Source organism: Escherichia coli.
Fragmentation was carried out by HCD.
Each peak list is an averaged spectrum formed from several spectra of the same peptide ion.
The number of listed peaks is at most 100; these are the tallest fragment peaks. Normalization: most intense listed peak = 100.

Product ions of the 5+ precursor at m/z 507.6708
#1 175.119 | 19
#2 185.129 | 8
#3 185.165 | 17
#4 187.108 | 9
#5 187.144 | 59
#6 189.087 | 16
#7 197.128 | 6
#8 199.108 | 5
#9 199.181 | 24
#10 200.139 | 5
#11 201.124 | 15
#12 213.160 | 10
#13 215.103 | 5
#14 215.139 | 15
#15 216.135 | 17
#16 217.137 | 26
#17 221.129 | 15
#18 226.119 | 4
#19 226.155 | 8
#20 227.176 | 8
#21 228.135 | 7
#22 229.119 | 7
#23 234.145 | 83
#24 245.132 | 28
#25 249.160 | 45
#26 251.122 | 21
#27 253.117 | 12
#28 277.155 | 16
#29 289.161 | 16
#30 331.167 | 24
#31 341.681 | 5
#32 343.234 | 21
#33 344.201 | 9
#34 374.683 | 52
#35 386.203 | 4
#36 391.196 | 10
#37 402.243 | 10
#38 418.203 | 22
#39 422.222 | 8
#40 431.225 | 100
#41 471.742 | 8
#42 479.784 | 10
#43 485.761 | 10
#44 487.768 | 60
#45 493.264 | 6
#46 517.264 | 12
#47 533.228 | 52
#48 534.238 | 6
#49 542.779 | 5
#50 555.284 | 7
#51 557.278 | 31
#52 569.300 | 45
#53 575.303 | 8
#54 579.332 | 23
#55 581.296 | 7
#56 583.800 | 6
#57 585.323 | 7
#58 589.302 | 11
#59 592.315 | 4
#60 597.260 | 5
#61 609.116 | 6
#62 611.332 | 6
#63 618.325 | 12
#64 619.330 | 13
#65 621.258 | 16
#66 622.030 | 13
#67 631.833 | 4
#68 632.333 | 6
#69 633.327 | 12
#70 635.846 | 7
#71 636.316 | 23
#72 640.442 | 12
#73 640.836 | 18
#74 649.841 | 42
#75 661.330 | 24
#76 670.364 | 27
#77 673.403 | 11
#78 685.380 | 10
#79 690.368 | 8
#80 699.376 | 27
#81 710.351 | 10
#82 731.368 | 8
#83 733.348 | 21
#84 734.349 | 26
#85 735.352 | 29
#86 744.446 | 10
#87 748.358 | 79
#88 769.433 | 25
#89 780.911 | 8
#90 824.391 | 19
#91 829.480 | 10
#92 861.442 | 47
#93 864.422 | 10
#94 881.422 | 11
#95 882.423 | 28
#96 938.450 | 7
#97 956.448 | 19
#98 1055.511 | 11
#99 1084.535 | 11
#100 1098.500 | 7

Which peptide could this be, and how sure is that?
#1 TIKPHTKFESEVYILSKDEGGR (99%)

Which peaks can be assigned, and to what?
431.225 -> y8^2, 748.358 -> y7, 487.768 -> y9^2, 187.144 -> a2, 533.228 -> y5, 374.683 -> y7^2, 861.442 -> y8, 569.300 -> y10^2, 249.160 -> int(YI-CO), 649.841 -> b11^2, 699.376 -> b12^2, 199.181 -> int(IL-CO), 661.330 -> y6, 331.167 -> y6^2, 418.203 -> y4, 343.234 -> b3, 175.119 -> y1, 640.836 -> b11-H2O^2, 216.135 -> int(SK), 277.155 -> int(YI), 289.161 -> y3, 215.139 -> b2, 201.124 -> int(LS), 422.222 -> y8-H2O^2, 731.368 -> y19^3, 227.176 -> int(IL), 780.911 -> b13^2, 226.155 -> int(KP), 690.368 -> b12-H2O^2, 229.119 -> int(EV), 585.323 -> b10^2, 534.238 -> y5 iso1, 197.128 -> b2-H2O, 611.332 -> int(PHTKF)

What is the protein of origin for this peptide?
Elongation factor Tu 2 (tufB, P0CE48), residues 298 to 319 (other genes whose proteins hold it: 1).

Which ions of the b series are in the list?
b2, b3, b10, b11, b12 and b13.